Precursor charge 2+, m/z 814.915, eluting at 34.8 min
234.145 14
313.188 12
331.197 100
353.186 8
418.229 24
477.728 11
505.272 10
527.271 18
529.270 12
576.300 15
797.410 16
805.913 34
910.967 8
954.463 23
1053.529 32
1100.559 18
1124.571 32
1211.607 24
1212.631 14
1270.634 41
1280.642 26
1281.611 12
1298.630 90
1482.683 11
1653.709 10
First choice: ATAERPGEAAVASSPSK
Est. probability: 90%
Next best: n/a
Modifications: none | Molecular formula: C67H113N21O26 | Intensity explained: 83% | Backbone bonds with an ion: 7 of 16 | Protein match: Myristoylated alanine-rich C-kinase substrate (Marcks, P26645) | Protein positions: 14-30 | Residues whose order the peaks leave open: A1-R5, P6-A10, S16-K17
Ion assignments: 234.145 [y2]; 331.197 [y3]; 418.229 [y4]; 576.300 [y6]; 1100.559 [y12]; 529.270 [b5]; 954.463 [b10]; 477.728 [b10²⁺]; 1053.529 [b11]; 527.271 [b11²⁺]; 1124.571 [b12]; 1211.607 [b13]; 1298.630 [b14]; 313.188 [y3-H2O]; 1281.611 [b14-NH3]; 1270.634 [a14]; 805.913 [parent-H2O²⁺]

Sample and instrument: The sample comes from Mus musculus. The digestion used trypsin. Instrument = Orbitrap Exploris 480; fragmentation = HCD.